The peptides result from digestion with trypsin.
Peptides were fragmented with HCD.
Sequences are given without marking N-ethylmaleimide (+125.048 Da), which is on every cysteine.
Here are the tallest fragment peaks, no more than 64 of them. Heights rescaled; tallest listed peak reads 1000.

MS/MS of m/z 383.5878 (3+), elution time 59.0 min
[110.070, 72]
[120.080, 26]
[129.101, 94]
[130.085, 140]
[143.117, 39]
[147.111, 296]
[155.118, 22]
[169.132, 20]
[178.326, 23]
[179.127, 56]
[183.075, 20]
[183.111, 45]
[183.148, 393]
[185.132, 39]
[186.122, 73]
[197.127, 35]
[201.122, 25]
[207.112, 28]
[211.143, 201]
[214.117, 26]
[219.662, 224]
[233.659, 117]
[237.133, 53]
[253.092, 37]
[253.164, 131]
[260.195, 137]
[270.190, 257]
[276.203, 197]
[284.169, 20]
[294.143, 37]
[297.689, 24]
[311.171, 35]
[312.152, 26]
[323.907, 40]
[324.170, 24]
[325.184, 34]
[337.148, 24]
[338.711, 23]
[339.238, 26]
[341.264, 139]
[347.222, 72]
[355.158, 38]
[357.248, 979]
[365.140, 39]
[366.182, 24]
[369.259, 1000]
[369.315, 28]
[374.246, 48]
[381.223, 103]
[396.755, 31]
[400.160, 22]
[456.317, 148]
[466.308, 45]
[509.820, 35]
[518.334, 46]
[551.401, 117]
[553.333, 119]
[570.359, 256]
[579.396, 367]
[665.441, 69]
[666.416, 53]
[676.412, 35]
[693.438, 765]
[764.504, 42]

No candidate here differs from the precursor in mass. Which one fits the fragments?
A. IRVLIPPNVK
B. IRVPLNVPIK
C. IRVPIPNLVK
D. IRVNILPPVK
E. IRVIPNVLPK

Answer: B
b and y ions matched to peaks: 5 for A, 16 for B, 9 for C, 5 for D and 13 for E.

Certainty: firm
Assignments:
m/z 147.111: y1
m/z 260.195: y2
m/z 357.248: y3
m/z 179.127: y3 2+
m/z 456.317: y4
m/z 570.359: y5
m/z 518.334: y9 2+
m/z 270.190: b2
m/z 369.259: b3
m/z 185.132: b3 2+
m/z 466.308: b4
m/z 233.659: b4 2+
m/z 579.396: b5
m/z 693.438: b6
m/z 347.222: b6 2+
m/z 396.755: b7 2+
m/z 129.101: y1-H2O
m/z 130.085: y1-NH3
m/z 339.238: y3-H2O
m/z 553.333: y5-NH3
m/z 666.416: y6-NH3
m/z 509.820: y9-NH3 2+
m/z 253.164: b2-NH3
m/z 676.412: b6-NH3
m/z 338.711: b6-NH3 2+
m/z 341.264: a3
m/z 551.401: a5
m/z 665.441: a6
m/z 169.132: int(VP-CO)
m/z 183.148: int(PL-CO)
m/z 186.122: int(NV-CO)
m/z 197.127: int(VP)
m/z 211.143: int(PL)
m/z 214.117: int(NV)
m/z 311.171: int(NVP)
m/z 325.184: int(PLN)